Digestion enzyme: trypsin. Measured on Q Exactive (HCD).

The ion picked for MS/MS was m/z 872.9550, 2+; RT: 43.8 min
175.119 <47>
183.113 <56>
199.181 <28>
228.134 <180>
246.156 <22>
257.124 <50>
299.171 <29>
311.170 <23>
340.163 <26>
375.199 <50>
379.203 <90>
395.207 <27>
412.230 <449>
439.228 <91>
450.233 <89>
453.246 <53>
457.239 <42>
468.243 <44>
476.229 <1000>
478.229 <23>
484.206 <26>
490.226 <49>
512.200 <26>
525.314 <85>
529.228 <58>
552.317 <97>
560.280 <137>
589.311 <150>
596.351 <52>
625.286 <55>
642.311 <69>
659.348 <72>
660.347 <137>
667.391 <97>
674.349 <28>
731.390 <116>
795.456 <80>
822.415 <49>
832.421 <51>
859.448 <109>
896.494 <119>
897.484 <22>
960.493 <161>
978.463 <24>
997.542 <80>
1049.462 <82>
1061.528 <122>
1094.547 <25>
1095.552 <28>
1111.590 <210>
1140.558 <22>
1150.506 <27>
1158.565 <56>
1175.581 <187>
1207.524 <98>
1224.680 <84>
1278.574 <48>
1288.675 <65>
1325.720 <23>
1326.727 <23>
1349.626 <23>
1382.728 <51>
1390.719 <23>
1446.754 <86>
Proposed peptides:
#1 GAVAGTLNTTQAALPGM(+15.99)R	98%
Elemental formula: C72H125N23O25S | Calculated monoisotopic mass: 1743.8938 Da | Intensity explained: 67% | Bonds covered: 12 of 17 | Stretches of unproven order: G1-V3, G5-T6, P15-M17
Peaks accounted for: y1 +R (175.119) | y4 +PGM(+15.99) (476.229) | y5 +L (589.311) | y6 +A (660.347) | y7 +A (731.390) | y8 +Q (859.448) | y9 +T (960.493) | y10 +T (1061.528) | y11 +N (1175.581) | y12 +L (1288.675) | y14 +GT (1446.754) | b3 +GAV (228.134) | b4 +A (299.171) | b6 +GT (457.239) | y4-CH4SO (412.230) | y5-CH4SO (525.314) | y6-CH4SO (596.351) | y7-CH4SO (667.391) | y9-CH4SO (896.494) | y10-CH4SO (997.542) | y11-CH4SO (1111.590) | y11-NH3 (1158.565) | y13-CH4SO (1325.720) | b6-H2O (439.228) | b7-H2O (552.317) | y13-CH4SO iso1 (1326.727)